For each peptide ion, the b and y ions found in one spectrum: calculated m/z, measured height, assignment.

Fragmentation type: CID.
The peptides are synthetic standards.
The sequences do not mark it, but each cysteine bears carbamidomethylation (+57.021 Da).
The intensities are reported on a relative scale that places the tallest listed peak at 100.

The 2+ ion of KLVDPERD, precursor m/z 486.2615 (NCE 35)
242.186	6	b2
290.146	4	y2
341.255	6	b3
419.188	6	y3
456.282	65	b4
516.241	100	y4
631.268	20	y5
682.377	2	b6
730.337	41	y6
843.421	34	y7

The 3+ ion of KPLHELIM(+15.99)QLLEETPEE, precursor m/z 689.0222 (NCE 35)
374.156	20	y3
475.203	3	y4
489.776	1	b8(2+)
553.805	2	b9(2+)
604.246	1	y5
610.347	4	b10(2+)
666.889	6	b11(2+)
731.410	6	b12(2+)
733.289	2	y6
795.932	11	b13(2+)
831.509	1	b7
846.373	100	y7
894.982	3	b15(2+)
959.457	44	y8
968.982	1	y16(2+)

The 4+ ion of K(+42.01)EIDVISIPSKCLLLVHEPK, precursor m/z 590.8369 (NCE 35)
244.166	8	y2
255.637	1	y4(2+)
300.155	3	b2
305.171	1	y5(2+)
361.713	2	y6(2+)
373.208	2	y3
413.239	3	b3
414.229	4	b7(2+)
474.797	23	y8(2+)
510.267	8	y4
511.966	4	y13(3+)
519.297	2	b9(2+)
528.266	4	b4
540.976	4	y14(3+)
546.976	2	b14(3+)
554.813	2	y9(2+)
562.814	5	b10(2+)
578.671	6	y15(3+)
584.671	1	b15(3+)
609.336	10	y5
611.694	3	y16(3+)
618.860	1	y10(2+)
627.335	13	b5
650.036	5	y17(3+)
662.376	4	y11(2+)
663.380	7	b17(3+)
687.731	20	y18(3+)
706.876	53	b12(2+)
710.903	100	y12(2+)
722.420	11	y6
730.745	3	y19(3+)
738.745	1	b19(3+)
740.419	4	b6
763.418	5	b13(2+)
767.445	6	y13(2+)
810.961	38	y14(2+)
819.960	2	b14(2+)
827.451	8	b7
835.504	2	y7
867.503	4	y15(2+)
876.502	2	b15(2+)
940.535	2	b8

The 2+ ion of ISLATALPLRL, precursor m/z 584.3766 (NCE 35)
201.123	2	b2
288.203	3	y2
314.207	2	b3
385.245	9	b4
401.287	1	y3
427.777	2	y8(2+)
484.319	4	y9(2+)
486.292	6	b5
498.340	100	y4
518.829	17	b10(2+)
527.835	3	y10(2+)
557.329	28	b6
611.424	51	y5
670.413	35	b7
682.461	30	y6
783.509	35	y7
854.546	14	y8
880.550	2	b9
967.630	6	y9
1036.651	1	b10
1054.662	1	y10

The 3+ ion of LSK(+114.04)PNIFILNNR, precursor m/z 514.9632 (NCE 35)
175.119	5	y1
201.123	4	b2
202.106	1	y3(2+)
258.648	6	y4(2+)
270.661	2	b4(2+)
289.162	9	y2
315.190	28	y5(2+)
327.682	3	b5(2+)
384.224	24	b6(2+)
388.724	55	y6(2+)
403.205	86	y3
443.261	62	b3
445.266	7	y7(2+)
457.758	100	b7(2+)
502.288	11	y8(2+)
540.314	2	b4
550.814	12	y9(2+)
570.842	73	b9(2+)
627.864	9	b10(2+)
629.373	98	y5
654.357	9	b5
671.883	9	y10(2+)
684.885	3	b11(2+)
715.399	10	y11(2+)
767.441	45	b6
776.441	25	y6
914.509	23	b7
1027.594	5	b8

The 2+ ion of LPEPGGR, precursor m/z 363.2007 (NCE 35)
175.119	3	y1
211.144	8	b2
232.140	2	y2
258.132	2	y5(2+)
289.162	6	y3
306.659	100	y6(2+)
340.187	17	b3
386.215	33	y4
437.239	5	b4
494.261	11	b5
515.257	21	y5
612.310	9	y6

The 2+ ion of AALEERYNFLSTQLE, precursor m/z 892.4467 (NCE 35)
261.145	2	y2
389.203	4	y3
490.251	8	y4
514.251	1	b5
547.767	3	b9(2+)
577.283	21	y5
604.309	4	b10(2+)
647.825	6	b11(2+)
670.352	8	b6
690.367	19	y6
698.349	2	b12(2+)
762.378	46	b13(2+)
764.868	3	y12(2+)
818.920	63	b14(2+)
821.410	4	y13(2+)
833.415	10	b7
837.435	14	y7
856.928	3	y14(2+)
947.458	20	b8
951.478	5	y8
1094.526	40	b9
1114.542	3	y9
1207.611	100	b10
1270.643	3	y10
1294.643	31	b11
1395.690	13	b12
1399.685	2	y11
1523.749	8	b13

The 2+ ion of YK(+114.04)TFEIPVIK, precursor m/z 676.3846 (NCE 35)
260.197	5	y2
359.265	1	y3
406.208	37	b2
456.318	46	y4
497.256	2	b7(2+)
507.256	17	b3
546.790	2	b8(2+)
569.402	19	y5
594.853	13	y9(2+)
654.325	6	b4
698.445	10	y6
783.367	10	b5
845.513	30	y7
896.451	29	b6
946.561	100	y8
1092.572	7	b8
1188.699	1	y9
1205.656	8	b9

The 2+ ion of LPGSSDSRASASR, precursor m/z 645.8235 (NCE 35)
211.144	2	b2
262.151	2	y2
268.166	2	b3
333.188	3	y3
355.198	2	b4
367.699	73	y7(2+)
420.220	10	y4
425.212	3	y8(2+)
468.728	3	y9(2+)
491.257	22	y5
512.244	18	y10(2+)
515.252	2	b11(2+)
540.755	100	y11(2+)
557.257	40	b6
558.768	8	b12(2+)
589.281	28	y12(2+)
734.390	55	y7
800.390	6	b8
849.417	2	y8
871.427	2	b9
958.459	2	b10
1023.481	1	y10
1029.496	3	b11
1080.503	4	y11
1116.528	14	b12

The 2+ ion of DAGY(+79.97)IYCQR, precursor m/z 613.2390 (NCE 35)
175.119	2	y1
187.071	2	b2
244.093	6	b3
303.178	14	y2
463.208	58	y3
487.122	61	b4
491.696	3	y6(2+)
520.207	100	y7(2+)
555.726	12	y8(2+)
600.207	43	b5
626.271	89	y4
739.356	86	y5
763.270	30	b6
923.300	10	b7
982.385	13	y6
1039.407	20	y7
1051.359	11	b8